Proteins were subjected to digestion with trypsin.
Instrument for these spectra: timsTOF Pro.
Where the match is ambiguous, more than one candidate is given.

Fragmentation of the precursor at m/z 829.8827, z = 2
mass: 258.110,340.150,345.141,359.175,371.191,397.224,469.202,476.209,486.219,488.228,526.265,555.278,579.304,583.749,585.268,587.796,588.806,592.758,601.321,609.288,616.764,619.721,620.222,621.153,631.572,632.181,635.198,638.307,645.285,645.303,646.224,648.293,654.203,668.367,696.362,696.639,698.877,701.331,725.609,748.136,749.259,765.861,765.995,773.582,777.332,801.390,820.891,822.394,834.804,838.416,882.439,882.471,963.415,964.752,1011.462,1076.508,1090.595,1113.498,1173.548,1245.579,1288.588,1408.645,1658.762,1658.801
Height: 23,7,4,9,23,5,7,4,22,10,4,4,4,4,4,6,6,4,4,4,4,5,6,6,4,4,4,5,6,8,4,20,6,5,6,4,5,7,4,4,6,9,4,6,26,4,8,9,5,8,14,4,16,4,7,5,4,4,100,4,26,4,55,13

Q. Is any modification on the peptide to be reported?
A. No modifications to list.

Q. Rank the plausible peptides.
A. GAELDPLWETADADR, firm

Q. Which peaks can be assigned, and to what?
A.
m/z 476.21: y4
m/z 648.29: y6
m/z 777.33: y7
m/z 963.42: y8
m/z 1076.51: y9
m/z 1173.55: y10
m/z 1288.59: y11
m/z 701.33: y12^2
m/z 765.86: y13^2
m/z 801.39: y14^2
m/z 258.11: b3
m/z 371.19: b4
m/z 486.22: b5
m/z 696.36: b7
m/z 882.44: b8
m/z 1011.46: b9
m/z 820.89: p-H2O^2
m/z 1658.76: p
m/z 397.22: internal-PLW
m/z 526.27: internal-PLWE

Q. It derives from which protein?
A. Membrane alanine aminopeptidase (CCNA_01202, A0A0H3C5Y0), residues 740 to 754.